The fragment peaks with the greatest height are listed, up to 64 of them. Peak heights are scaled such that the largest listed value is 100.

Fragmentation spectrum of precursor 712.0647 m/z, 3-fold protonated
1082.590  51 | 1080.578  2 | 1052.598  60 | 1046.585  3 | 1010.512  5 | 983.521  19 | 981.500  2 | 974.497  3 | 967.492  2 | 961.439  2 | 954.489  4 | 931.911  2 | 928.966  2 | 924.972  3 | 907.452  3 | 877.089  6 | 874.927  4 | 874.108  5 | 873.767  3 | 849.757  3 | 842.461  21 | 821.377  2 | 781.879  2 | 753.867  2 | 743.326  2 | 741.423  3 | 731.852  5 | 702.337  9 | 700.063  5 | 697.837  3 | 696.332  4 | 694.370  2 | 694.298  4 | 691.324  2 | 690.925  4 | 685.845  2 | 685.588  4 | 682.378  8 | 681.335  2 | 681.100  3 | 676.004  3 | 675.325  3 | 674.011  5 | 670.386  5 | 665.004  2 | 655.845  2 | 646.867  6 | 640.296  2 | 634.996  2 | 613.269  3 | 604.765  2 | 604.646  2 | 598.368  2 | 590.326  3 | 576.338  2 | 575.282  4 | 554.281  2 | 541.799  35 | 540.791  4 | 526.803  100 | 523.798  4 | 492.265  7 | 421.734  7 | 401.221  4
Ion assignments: y(8) = 842.461, y(8)^2 = 421.734, y(10) = 1052.598, y(10)^2 = 526.803, y(11)^2 = 576.338, b(4) = 401.221, b(9) = 983.521, b(9)^2 = 492.265, b(10) = 1082.590, b(10)^2 = 541.799, b(11)^2 = 590.326, b(12)^2 = 646.867, int(PDELV) = 554.281
Peptide: VCVVKPDELVPLPGDLALEK, strong
Calculated mass: 2133.1755 Da
Error: -1.5 ppm
Explained intensity: 66%
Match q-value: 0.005
Neutral mass: 2133.172 Da
Residues whose order the peaks leave open: V1-V4, K5-L9, P13-K20

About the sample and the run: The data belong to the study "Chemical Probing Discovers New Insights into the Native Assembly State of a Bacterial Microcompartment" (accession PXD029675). Species of origin: Salmonella enterica subsp. enterica serovar Typhimurium str. LT2. Microcompartments cross-linked with DSSO (1 h, room temperature), quenched with DTT, S-Trap trypsin digestion; Orbitrap Fusion Lumos with ETD, MS2 or MS2-MS3 acquisition for cross-link identification. Recorded for this sample: strain: LT2; treatment: DSSO cross-linker. The protease here was trypsin. Mass spectrometer: Orbitrap Fusion Lumos. Fragmentation method: CID.